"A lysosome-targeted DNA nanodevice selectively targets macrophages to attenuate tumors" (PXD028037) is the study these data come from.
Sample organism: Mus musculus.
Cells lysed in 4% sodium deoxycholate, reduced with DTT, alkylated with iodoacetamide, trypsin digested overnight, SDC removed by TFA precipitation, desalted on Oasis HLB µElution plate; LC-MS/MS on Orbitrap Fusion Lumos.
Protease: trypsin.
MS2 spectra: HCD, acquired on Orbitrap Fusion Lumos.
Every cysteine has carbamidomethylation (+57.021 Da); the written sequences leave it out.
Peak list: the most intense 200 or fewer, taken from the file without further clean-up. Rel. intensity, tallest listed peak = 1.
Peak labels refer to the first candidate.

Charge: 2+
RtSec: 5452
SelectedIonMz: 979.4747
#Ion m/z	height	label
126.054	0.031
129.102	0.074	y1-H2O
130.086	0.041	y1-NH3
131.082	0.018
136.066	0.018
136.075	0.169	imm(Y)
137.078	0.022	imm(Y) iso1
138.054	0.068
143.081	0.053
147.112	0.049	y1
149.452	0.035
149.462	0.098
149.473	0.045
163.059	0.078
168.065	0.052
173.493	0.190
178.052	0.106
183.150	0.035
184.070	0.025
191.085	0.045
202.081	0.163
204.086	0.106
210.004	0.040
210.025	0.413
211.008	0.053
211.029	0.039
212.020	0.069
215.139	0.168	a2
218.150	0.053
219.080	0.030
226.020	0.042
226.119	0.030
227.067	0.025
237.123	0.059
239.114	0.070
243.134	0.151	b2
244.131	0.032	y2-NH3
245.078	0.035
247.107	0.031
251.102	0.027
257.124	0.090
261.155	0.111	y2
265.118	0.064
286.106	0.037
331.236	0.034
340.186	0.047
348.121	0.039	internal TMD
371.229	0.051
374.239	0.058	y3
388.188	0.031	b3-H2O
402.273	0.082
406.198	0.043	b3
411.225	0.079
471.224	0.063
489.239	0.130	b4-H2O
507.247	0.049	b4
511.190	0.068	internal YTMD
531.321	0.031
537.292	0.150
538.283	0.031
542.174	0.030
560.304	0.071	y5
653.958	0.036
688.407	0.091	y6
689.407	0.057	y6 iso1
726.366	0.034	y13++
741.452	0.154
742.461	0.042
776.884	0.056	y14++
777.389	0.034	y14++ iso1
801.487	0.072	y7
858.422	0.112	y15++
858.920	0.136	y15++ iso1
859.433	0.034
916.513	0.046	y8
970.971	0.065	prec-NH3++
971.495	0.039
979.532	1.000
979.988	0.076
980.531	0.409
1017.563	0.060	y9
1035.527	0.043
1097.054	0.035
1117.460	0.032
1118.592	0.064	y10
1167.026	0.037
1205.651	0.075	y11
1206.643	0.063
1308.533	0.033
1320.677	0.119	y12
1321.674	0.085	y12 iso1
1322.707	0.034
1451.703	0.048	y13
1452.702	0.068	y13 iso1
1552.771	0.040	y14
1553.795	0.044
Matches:
1) EIYTMDSTTDIKADINK: 99%
Mods: none | Chemical formula: C83H136N20O32S | Error: -0.1 ppm | Share of listed intensity explained: 34% | Bond coverage: 14 of 16 | Protein match: Lysosome-associated membrane glycoprotein 1 (Lamp1, P11438) | Position in protein: 129-145 | Measured neutral mass: 1956.935 Da | Order taken from the database: E1-I2, A13-D14